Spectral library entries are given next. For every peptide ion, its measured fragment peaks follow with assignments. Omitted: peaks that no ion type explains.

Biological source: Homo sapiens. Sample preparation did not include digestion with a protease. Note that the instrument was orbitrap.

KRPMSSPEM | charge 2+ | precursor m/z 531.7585
- 913.458 | 100 [b8];
- 687.361 | 44 [b6];
- 150.059 | 36 [y1];
- 376.154 | 33 [y3];
- 669.350 | 32 [b6-H2O];
- 102.055 | 29 [Imm-E];
- 784.415 | 28 [b7];
- 766.403 | 22 [b7-H2O];
- 84.081 | 20 [Imm-K-NH3];
- 885.459 | 20 [a8];
- 84.045 | 13 [Imm-E-H2O];
- 448.720 | 12 [b8-NH3(2+)];
- 659.365 | 12 [a6];
- 104.053 | 11 [Imm-M];
- 917.386 | 11 [y8-NH3];
- 285.203 | 9 [b2]
How sure: 99%